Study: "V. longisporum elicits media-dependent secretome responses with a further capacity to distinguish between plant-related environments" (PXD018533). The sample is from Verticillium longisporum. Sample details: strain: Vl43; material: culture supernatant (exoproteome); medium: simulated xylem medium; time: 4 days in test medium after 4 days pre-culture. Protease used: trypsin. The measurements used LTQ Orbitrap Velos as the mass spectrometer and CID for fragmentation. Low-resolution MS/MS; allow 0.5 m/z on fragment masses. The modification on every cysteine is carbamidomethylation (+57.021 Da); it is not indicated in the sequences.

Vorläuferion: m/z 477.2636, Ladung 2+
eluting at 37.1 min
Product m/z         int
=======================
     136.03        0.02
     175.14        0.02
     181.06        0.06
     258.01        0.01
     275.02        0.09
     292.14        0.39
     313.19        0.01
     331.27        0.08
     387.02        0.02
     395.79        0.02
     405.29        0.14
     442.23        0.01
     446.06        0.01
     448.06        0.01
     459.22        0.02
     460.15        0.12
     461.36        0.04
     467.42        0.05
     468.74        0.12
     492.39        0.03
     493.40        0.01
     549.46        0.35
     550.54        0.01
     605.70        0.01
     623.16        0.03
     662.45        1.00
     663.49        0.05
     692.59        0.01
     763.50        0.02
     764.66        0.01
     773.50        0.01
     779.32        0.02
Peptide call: YQLAFGVR, near certain
Monoisotopic mass: 952.5131 Da; Precursor mass error: -0.4 ppm; Cleavages seen: 5 of 7; Precursor neutral mass: 952.513 Da; Order not shown by the fragments: A4-F5, G6-V7
Annotation:
| m/z | ion |
|---|---|
| 175.14 | y(1) |
| 275.02 | b(2)-NH3 or y(5)^2+ |
| 292.14 | b(2) |
| 331.27 | y(3) |
| 395.79 | y(7)^2+ |
| 405.29 | b(3) |
| 549.46 | y(5) |
| 550.54 | y(5) M+1 |
| 662.45 | y(6) |
| 779.32 | b(7) |